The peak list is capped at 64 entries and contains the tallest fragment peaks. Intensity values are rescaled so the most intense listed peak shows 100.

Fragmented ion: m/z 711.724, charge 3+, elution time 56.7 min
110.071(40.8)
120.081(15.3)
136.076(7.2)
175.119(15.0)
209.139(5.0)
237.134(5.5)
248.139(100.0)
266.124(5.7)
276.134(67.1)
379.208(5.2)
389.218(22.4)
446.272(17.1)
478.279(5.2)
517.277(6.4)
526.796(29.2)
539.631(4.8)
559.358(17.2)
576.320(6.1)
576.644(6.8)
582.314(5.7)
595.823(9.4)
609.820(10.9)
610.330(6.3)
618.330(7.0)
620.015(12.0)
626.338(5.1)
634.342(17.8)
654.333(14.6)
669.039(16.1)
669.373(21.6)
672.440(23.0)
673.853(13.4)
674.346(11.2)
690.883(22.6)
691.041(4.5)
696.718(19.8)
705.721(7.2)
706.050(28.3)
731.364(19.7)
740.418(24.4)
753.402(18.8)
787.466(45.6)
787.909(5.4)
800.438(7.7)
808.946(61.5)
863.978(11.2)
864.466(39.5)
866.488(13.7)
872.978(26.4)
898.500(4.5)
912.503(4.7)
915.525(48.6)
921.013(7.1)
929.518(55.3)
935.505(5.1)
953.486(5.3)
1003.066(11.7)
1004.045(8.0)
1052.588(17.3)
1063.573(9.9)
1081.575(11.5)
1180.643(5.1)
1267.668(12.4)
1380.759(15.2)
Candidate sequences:
1. [Carbamidomethyl]-AFLQHVLSQHQDLLSAIR (prob. 60%)
Observed mass: 2132.150 Da
What each peak is:
110.071	imm H
120.081	imm F
175.119	y1
209.139	HV-28 internal
237.134	HV internal
248.139	a2
266.124	QH internal
276.134	b2
379.208	LQH internal
389.218	b3
446.272	y4
478.279	LQHV internal
517.277	b4
526.796	y9^2
559.358	y5
582.314	y10-17^2
609.820	b10^2
620.015	y16^3
626.338	a5
634.342	y11^2
654.333	b5
669.039	y17^3
669.373	y17^3 M+1
672.440	y6
673.853	b11^2
690.883	y12^2
705.721	prec-18^3
706.050	prec-17^3
731.364	b12^2
740.418	y13^2
753.402	b6
787.466	y7
787.909	b13^2
800.438	y14-17^2
808.946	y14^2
863.978	y15-18^2
864.466	y15-17^2
866.488	b7
872.978	y15^2
898.500	y8-17
915.525	y8
929.518	y16^2
935.505	b8-18
1052.588	y9
1063.573	b9-18
1081.575	b9
1180.643	y10
1267.668	y11
1380.759	y12

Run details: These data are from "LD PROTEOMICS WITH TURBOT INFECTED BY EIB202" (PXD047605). Species: Scophthalmus maximus. The proteins underwent trypsin digestion. The mass spectrometer used was Q Exactive HF, with HCD as the fragmentation method.